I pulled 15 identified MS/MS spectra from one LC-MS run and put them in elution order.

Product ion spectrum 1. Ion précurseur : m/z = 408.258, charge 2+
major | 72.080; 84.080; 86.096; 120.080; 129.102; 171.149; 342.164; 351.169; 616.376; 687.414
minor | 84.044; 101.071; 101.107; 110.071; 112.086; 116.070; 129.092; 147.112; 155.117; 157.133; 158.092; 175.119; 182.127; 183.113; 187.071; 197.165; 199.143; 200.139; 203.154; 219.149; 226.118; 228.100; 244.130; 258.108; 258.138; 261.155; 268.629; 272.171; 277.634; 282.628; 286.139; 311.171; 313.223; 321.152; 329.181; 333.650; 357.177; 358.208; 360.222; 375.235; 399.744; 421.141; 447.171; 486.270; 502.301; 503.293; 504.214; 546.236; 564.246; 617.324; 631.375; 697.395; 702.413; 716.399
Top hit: KALQSIR, 99%
Formula: C35H66N12O10
Matched intensity: 46%
Precursor neutral mass: 814.501 Da
Peak assignments:
imm(Q-NH3)	84.044
imm(K-NH3)	84.080
imm(L/I)	86.096
imm(Q)	101.071
a1	101.107
imm(R-NH3)	112.086
y1-NH3	158.092
y1	175.119
b2-H2O	182.127
b2-NH3	183.113
b2	200.139
int LQS-H2O	311.171
b3	313.223
int LQS	329.181
y3-NH3	358.208
y3	375.235
parent-NH3++	399.744
y4-NH3	486.270
y4	503.293
y5	616.376
y6	687.414

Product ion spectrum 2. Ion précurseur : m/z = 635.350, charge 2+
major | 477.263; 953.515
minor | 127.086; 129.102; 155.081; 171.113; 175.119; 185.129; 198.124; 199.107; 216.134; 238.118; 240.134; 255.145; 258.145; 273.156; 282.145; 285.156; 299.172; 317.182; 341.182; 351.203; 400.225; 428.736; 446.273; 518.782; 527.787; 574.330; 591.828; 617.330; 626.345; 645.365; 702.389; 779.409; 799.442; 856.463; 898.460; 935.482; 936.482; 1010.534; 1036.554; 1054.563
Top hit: SKTPGPGAQSALR, 99%
Formula: C53H92N18O18
Matched intensity: 88%
Precursor neutral mass: 1268.685 Da
Peak assignments:
int PG-CO	127.086
int PG	155.081
y1	175.119
int AL	185.129
b2-H2O	198.124
b2-NH3	199.107
b2	216.134
b3-H2O	299.172
b3	317.182
y8++	400.225
y9++	428.736
y4	446.273
y10++	477.263
y11-H2O++	518.782
y11++	527.787
y5	574.330
y12++	591.828
parent-H2O++	626.345
y6	645.365
y7	702.389
y8	799.442
y9	856.463
y10-NH3	936.482
y10	953.515
y11-H2O	1036.554
y11	1054.563

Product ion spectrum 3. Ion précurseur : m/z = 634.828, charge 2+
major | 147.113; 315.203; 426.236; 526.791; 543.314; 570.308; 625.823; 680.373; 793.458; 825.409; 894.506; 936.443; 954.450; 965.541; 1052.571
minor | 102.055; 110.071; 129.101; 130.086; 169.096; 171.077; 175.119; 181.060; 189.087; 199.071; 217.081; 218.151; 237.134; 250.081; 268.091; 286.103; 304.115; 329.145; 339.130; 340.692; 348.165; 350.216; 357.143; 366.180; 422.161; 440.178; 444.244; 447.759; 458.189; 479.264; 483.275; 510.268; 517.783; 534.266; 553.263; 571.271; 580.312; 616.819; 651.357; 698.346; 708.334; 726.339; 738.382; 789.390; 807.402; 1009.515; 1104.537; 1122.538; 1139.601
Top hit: ESSATLHVEPAK, 99%
Formula: C54H89N15O20
Matched intensity: 85%
Precursor neutral mass: 1267.641 Da
Peak assignments:
a1	102.055
imm(H)	110.071
y1-H2O	129.101
y1-NH3	130.086
y1	147.113
int PA	169.096
a2	189.087
b2-H2O	199.071
b2	217.081
y2	218.151
int HV	237.134
b3-H2O	286.103
b3	304.115
y3	315.203
y6++	340.692
int HVE-H2O	348.165
int LHV	350.216
b4-H2O	357.143
int HVE	366.180
y4-H2O	426.236
y4	444.244
y8++	447.759
b5-H2O	458.189
int LHVE	479.264
y9++	483.275
y10-H2O++	517.783
y10++	526.791
y5	543.314
y11++	570.308
b6-H2O	571.271
parent-H2O++	625.823
y6	680.373
a7	698.346
b7-H2O	708.334
b7	726.339
y7	793.458
b8-H2O	807.402
b8	825.409
y8	894.506
b9-H2O	936.443
b9	954.450
y9	965.541
y10	1052.571
b11-H2O	1104.537
b11	1122.538
y11	1139.601

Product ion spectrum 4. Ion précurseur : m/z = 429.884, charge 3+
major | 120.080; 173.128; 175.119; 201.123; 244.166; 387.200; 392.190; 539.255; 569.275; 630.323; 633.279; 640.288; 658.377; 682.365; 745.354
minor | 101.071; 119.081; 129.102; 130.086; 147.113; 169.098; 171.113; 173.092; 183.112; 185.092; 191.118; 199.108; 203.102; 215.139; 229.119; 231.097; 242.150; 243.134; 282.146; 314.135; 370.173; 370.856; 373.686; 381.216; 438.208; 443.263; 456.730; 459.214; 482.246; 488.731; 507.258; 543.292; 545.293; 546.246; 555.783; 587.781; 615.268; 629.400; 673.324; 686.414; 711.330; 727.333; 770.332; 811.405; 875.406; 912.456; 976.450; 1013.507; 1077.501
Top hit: IPTTELSSHRM(ox), 99%
Formula: C53H90N16O19S
Matched intensity: 27%
Precursor neutral mass: 1286.630 Da
Peak assignments:
y6++	373.686
y10+++	392.190
y7++	438.208
y8-CH4SO++	456.730
y3	459.214
y4-CH4SO	482.246
y8++	488.731
y9-CH4SO++	507.258
y9++	539.255
y4	546.246
y10-CH4SO++	555.783
y10++	587.781
y5-H2O	615.268
y5	633.279
y6-CH4SO	682.365
y7-CH4SO	811.405
y7	875.406
y8-CH4SO	912.456
y8	976.450
y9-CH4SO	1013.507
y9	1077.501

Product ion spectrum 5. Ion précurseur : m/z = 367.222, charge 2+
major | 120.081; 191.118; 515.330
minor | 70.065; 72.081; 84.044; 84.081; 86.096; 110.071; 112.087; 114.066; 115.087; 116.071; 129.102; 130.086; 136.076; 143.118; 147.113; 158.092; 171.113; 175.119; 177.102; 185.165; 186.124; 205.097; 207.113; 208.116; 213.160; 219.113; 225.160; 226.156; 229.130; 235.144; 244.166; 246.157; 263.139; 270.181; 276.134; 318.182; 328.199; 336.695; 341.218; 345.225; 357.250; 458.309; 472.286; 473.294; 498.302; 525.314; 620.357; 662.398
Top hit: AFGLVAR, 99%
Formula: C34H56N10O8
Matched intensity: 83%
Precursor neutral mass: 732.429 Da
Peak assignments:
imm(V)	72.081
imm(L/I)	86.096
imm(R-NH3)	112.087
imm(F)	120.081
int GL-CO	143.118
y1-NH3	158.092
int GL	171.113
y1	175.119
int FG-CO	177.102
int LV-CO	185.165
a2	191.118
int FG	205.097
int LV	213.160
b2	219.113
y2-NH3	229.130
y2	246.157
int GLV	270.181
b3	276.134
int FGL	318.182
y3-NH3	328.199
int GLVA	341.218
y3	345.225
y4	458.309
y5-NH3	498.302
y5	515.330
y6	662.398

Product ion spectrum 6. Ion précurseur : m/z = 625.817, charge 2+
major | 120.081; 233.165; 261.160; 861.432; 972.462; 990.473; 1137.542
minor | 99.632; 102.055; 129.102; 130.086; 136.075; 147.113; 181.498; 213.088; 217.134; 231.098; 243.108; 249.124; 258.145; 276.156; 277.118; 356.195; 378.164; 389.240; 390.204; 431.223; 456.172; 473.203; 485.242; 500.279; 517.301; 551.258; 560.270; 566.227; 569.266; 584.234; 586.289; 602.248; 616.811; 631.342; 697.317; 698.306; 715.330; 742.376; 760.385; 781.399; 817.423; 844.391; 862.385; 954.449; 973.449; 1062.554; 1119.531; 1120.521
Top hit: LFETENQLEK, 99%
Formula: C55H87N13O20
Matched intensity: 91%
Precursor neutral mass: 1249.619 Da
Peak assignments:
imm(E)	102.055
imm(F)	120.081
y1-H2O	129.102
y1-NH3	130.086
y1	147.113
int ET-H2O	213.088
int ET	231.098
a2	233.165
int NQ	243.108
int FE-CO	249.124
y2-H2O	258.145
b2	261.160
y2	276.156
int FE	277.118
int NQL	356.195
int FET	378.164
y3	389.240
b3	390.204
y7++	431.223
int TENQ	473.203
y4-NH3	500.279
y4	517.301
y9-H2O++	560.270
parent-H2O++	616.811
y5	631.342
y6-H2O	742.376
y6	760.385
b7-H2O	844.391
y7	861.432
b7	862.385
y8-H2O	972.462
y8-NH3	973.449
y8	990.473
y9-H2O	1119.531
y9-NH3	1120.521
y9	1137.542

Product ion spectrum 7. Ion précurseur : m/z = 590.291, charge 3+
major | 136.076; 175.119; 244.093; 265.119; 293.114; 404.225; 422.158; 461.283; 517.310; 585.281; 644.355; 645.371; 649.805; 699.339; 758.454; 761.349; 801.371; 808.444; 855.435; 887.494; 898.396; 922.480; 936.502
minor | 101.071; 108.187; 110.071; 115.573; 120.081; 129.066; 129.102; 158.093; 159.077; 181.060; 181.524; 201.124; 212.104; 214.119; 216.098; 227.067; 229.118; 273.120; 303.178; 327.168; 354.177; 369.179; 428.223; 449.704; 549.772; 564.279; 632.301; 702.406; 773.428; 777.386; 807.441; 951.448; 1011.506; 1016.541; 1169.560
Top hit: TNGVVEASLHEAEEQR, 90%
Formula: C72H117N23O29
Matched intensity: 27%
Precursor neutral mass: 1767.851 Da
Peak assignments:
imm(Q)	101.071
imm(H)	110.071
y1-NH3	158.093
y1	175.119
b2	216.098
b3	273.120
y2	303.178
b4-H2O	354.177
y7++	449.704
y10++	585.281
y5	632.301
y11++	649.805
y12++	699.339
y6	761.349
y14++	777.386
y7	898.396
y10	1169.560

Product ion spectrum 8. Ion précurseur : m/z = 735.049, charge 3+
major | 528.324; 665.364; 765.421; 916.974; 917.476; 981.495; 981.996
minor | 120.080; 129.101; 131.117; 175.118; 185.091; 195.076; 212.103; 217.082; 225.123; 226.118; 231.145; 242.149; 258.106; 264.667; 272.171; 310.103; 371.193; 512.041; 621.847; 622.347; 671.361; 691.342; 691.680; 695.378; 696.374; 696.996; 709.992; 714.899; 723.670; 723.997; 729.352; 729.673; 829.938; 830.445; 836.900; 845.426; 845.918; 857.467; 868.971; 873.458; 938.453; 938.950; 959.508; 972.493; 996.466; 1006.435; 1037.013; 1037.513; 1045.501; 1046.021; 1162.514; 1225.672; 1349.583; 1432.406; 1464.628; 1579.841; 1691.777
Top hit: LQESSETVSGGGVSSLAVSRPR, 90%
Formula: C90H155N29O35
Matched intensity: 58%
Precursor neutral mass: 2202.125 Da
Peak assignments:
y1	175.118
b2-NH3	225.123
b2	242.149
y2	272.171
b3	371.193
y13++	621.847
y13++ M+1	622.347
y14++	665.364
y15++	714.899
y16++	765.421
y17++	829.938
y17++ M+1	830.445
y18++	873.458
y19++	916.974
y19++ M+1	917.476
y20-H2O++	972.493
y20++	981.495
y20++ M+1	981.996
y21-NH3++	1037.013
y13-NH3	1225.672

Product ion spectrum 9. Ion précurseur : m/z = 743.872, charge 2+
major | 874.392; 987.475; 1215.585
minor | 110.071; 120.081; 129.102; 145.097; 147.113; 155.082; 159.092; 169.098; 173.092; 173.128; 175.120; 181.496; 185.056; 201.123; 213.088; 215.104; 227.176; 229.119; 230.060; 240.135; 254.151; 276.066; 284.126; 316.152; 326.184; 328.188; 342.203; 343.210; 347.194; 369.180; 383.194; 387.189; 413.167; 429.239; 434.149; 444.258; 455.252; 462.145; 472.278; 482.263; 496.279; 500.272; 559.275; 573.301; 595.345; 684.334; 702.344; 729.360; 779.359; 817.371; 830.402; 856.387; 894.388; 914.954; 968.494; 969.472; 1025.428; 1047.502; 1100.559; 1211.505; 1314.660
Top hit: ATVDLLGDEETPAR, 99%
Formula: C62H103N17O25
Matched intensity: 69%
Precursor neutral mass: 1485.729 Da
Peak assignments:
a2	145.097
b2-H2O	155.082
int PA	169.098
b2	173.092
int TV-CO	173.128
y1	175.120
int TV	201.123
int VD	215.104
int LL	227.176
int DL	229.119
b3-H2O	254.151
int TVD	316.152
y3-NH3	326.184
int VDL	328.188
int DLL	342.203
y3	343.210
b4-H2O	369.180
b4	387.189
int TVDL	429.239
y4	444.258
a5	472.278
b5-H2O	482.263
b5	500.272
y5	573.301
b6-H2O	595.345
y6-H2O	684.334
y6	702.344
y7	817.371
y8-H2O	856.387
y8	874.392
y9-H2O	969.472
y9	987.475
y10	1100.559
y11	1215.585
y12	1314.660
Likely interfering peptide: C(cam)DWMDGYPDAEK, charge 2, m/z 743.79; its peaks: y1 147.113, b2 276.066, y3 347.194, b3 462.145, y5 559.275, y7 779.359, y8 894.388, y9 1025.428, y10 1211.505

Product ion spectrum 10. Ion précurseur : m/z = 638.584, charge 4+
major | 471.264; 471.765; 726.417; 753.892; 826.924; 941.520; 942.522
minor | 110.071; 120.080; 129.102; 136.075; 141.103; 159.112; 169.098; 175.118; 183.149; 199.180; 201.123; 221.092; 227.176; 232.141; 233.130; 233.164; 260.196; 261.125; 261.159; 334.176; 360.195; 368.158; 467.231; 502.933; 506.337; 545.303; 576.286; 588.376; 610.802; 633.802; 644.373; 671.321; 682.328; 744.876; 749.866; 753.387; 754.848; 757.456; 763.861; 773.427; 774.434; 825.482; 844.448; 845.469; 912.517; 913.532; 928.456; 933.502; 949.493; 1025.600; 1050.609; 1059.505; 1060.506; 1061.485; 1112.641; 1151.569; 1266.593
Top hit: TLHEKQDEVADPYLSVGYFVLK, 90%
Formula: C118H179N27O36
Matched intensity: 26%
Precursor neutral mass: 2550.307 Da
Peak assignments:
imm(H)	110.071
imm(F)	120.080
y1-H2O	129.102
imm(Y)	136.075
y2	260.196
b6-H2O++	360.195
int GYF	368.158
int VGYF	467.231
y4	506.337
b10++	576.286
b11++	633.802
b12++	682.328
y6	726.417
b13-H2O++	754.848
b13++	763.861
y7	825.482
y8	912.517
y9	1025.600
b10	1151.569
b11	1266.593
Likely interfering peptide: FIFPEDNHGVIVLAEGR, charge 3, m/z 638.34; its peaks: y1 175.118, y2 232.141, b2 261.159, y5 545.303, y6 644.373, y7 757.456, y10 1050.609

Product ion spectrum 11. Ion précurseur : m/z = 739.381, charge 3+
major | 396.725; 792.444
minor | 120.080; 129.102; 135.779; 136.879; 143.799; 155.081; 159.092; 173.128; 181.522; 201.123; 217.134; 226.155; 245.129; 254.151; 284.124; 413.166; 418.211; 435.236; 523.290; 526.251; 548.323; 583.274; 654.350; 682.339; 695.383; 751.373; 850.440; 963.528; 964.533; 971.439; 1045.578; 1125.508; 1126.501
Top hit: TVPADELGVSSDPGVPFIPYR, 90%
Formula: C101H154N24O32
Matched intensity: 69%
Precursor neutral mass: 2215.121 Da
Peak assignments:
imm(F)	120.080
int PG	155.081
a2	173.128
b2	201.123
int PF-CO	217.134
int PF	245.129
int PGV	254.151
int PAD	284.124
y6++	396.725
int PADE	413.166
y3-NH3	418.211
y3	435.236
y9++	523.290
int PADEL	526.251
y4	548.323
int PADELG	583.274
y5	695.383
y6	792.444
y9	1045.578

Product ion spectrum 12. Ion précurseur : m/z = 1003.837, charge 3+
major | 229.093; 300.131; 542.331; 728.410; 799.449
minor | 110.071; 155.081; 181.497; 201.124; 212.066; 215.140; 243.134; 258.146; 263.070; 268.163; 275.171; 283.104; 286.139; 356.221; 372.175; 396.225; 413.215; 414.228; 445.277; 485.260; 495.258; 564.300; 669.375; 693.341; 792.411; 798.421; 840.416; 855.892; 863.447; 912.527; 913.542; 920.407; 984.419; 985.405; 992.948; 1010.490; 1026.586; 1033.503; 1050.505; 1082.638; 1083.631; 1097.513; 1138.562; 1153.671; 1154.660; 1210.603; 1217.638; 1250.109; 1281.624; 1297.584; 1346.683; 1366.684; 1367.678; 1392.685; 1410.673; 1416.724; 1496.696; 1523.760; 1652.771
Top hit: NNAIVGNIGHFDNEVDM(ox)AGLLAWPGIQK, 90%
Formula: C133H205N37O41S
Matched intensity: 59%
Precursor neutral mass: 3008.489 Da
Peak assignments:
imm(H)	110.071
int PG	155.081
b2-NH3	212.066
b2	229.093
y2-NH3	258.146
int DM(ox)	263.070
y2	275.171
b3-NH3	283.104
b3	300.131
int PGIQ	396.225
b4	413.215
y4	445.277
b5-NH3	495.258
y5	542.331
y6	728.410
y7	799.449
y8	912.527
b17-NH3++	920.407
b19++	992.948
y18++	1010.490
y10	1082.638
b21-NH3++	1097.513
y11	1153.671
y25-H2O++	1346.683

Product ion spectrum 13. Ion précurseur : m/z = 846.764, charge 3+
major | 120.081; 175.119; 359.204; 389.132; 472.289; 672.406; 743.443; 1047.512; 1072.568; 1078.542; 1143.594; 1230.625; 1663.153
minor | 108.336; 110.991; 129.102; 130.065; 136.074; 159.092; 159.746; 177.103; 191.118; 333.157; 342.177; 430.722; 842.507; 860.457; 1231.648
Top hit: FAPTTTTTSVAMVSADDVASLLPSR, 90%
Formula: C109H180N28O39S
Matched intensity: 72%
Precursor neutral mass: 2537.270 Da
Peak assignments:
imm(F)	120.081
y1	175.119
a2	191.118
y3-NH3	342.177
y3	359.204
int SADD	389.132
y4	472.289
y6	672.406
y7	743.443
y8	842.507
y10	1072.568
b11	1078.542
y11	1143.594
y12	1230.625

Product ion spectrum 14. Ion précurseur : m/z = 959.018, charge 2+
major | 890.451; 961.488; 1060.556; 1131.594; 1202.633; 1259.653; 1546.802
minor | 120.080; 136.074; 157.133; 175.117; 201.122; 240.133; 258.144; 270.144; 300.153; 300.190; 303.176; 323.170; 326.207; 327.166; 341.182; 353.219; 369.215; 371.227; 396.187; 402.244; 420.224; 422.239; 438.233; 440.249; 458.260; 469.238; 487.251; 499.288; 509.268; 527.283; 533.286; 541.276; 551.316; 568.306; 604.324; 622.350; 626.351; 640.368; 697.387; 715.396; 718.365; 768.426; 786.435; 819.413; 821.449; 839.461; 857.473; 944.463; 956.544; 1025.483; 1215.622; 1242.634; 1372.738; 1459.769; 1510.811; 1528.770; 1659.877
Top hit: ASVLSSLGAAVAATNAMVQR, 99%
Formula: C80H141N25O27S
Matched intensity: 87%
Precursor neutral mass: 1916.021 Da
Peak assignments:
y1	175.117
int LS	201.122
b3-H2O	240.133
b3	258.144
int SVL	300.190
y2	303.176
b4-H2O	353.219
b4	371.227
y3	402.244
b5-H2O	440.249
b5	458.260
b6-H2O	527.283
y4	533.286
y5	604.324
b7-H2O	640.368
b8-H2O	697.387
b8	715.396
y6	718.365
b9-H2O	768.426
b9	786.435
y7	819.413
b10-H2O	839.461
b10	857.473
y8	890.451
y9-NH3	944.463
b11	956.544
y9	961.488
y10	1060.556
y11	1131.594
y12	1202.633
y13-NH3	1242.634
y13	1259.653
y14	1372.738
y15	1459.769
y16	1546.802
y17	1659.877

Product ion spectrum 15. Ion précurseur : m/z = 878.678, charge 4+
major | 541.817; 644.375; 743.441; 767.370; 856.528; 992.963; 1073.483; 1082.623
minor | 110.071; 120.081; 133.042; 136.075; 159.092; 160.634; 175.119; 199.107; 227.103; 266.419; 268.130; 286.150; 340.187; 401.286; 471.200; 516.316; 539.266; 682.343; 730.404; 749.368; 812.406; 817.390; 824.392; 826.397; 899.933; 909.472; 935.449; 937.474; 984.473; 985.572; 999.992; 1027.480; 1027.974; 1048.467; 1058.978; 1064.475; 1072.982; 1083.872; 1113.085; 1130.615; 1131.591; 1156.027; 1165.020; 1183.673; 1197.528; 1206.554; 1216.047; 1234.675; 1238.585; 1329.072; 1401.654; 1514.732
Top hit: ERPTPADGIWDYLHFADC(cam)PSTPELVQDLIR, 99%
Formula: C157H235N41O49S
Matched intensity: 81%
Precursor neutral mass: 3510.683 Da
Peak assignments:
imm(H)	110.071
imm(F)	120.081
imm(C(cam))	133.042
imm(Y)	136.075
imm(W)	159.092
y1	175.119
int PT	199.107
int PE	227.103
b2	286.150
int PEL	340.187
y3	401.286
int HFAD	471.200
y4	516.316
y9++	541.817
y5	644.375
int PELVQD	682.343
y6	743.441
b7-H2O	749.368
b7	767.370
b14-H2O++	817.390
b8	824.392
b14++	826.397
y7	856.528
b15++	899.933
b16++	935.449
b9	937.474
y8	985.572
b17++	992.963
b18-NH3++	1064.475
b18++	1072.982
b18++ M+1	1073.483
y9	1082.623
b20-H2O++	1156.027
b20++	1165.020
y10	1183.673
b21-H2O++	1206.554
b11	1238.585
b12	1401.654
b13	1514.732

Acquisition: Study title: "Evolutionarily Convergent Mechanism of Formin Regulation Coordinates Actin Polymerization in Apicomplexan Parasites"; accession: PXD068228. The analysed material came from Toxoplasma gondii ME49. The sample: strain: ME49; extract: in-gel tryptic digest. Proteins were subjected to digestion with trypsin. What were the spectra measured on? Orbitrap Eclipse.